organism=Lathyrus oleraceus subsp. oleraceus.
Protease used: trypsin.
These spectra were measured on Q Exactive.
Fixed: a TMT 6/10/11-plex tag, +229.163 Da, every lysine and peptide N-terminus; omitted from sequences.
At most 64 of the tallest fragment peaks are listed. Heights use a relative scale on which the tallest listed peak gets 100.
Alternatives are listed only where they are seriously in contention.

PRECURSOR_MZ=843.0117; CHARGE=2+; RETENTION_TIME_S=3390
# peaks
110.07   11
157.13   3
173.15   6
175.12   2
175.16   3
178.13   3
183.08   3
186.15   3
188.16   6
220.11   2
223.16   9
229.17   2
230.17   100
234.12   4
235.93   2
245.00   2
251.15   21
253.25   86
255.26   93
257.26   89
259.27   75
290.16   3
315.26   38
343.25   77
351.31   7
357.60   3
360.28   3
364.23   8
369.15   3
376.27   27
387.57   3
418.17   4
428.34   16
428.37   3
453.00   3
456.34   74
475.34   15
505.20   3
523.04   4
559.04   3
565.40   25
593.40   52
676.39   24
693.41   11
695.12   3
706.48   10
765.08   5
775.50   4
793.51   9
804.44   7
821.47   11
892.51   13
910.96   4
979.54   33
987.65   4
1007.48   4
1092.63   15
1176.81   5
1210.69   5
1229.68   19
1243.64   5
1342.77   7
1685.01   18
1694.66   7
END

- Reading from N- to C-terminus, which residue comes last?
  Lysine (K)

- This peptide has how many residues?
  10 residues.

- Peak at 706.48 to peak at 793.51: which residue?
  The observed gap, 87.03, agrees with the residue mass of serine (S), 87.03.

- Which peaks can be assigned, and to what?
  376.27 = y1 +K, 475.34 = y2 +V, 693.41 = y3 +W[Dioxidation], 821.47 = y4 +Q, 892.51 = y5 +A, 979.54 = y6 +S, 1092.63 = y7 +L, 1229.68 = y8 +H, 1342.77 = y9 +L, 343.25 = b1 +L, 456.34 = b2 +L, 593.40 = b3 +H, 706.48 = b4 +L, 793.51 = b5 +S, 1210.69 = b8 +AQW[Dioxidation], 676.39 = y3-NH3, 804.44 = y4-NH3, 775.50 = b5-H2O, 315.26 = a1, 428.34 = a2, 565.40 = a3, 1685.01 = precursor, 223.16 = int(LH-CO), 251.15 = int(LH), 364.23 = int(LHL), 418.17 = int(AQW[Dioxidation]), 505.20 = int(SAQW[Dioxidation]), 110.07 = immonium H, 230.17 = tag ion

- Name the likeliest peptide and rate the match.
  LLHLSAQW[Dioxidation]VK
Assignment confidence: 90%

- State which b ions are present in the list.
  b1, b2, b3, b4, b5 and b8.

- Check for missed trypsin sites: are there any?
  There are none.

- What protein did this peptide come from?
  Cupin type-1 domain-containing protein (KIW84_032049, A0A9D4XTC5, Pisum sativum), residues 422 to 431; the same sequence is also encoded elsewhere (other genes: 1).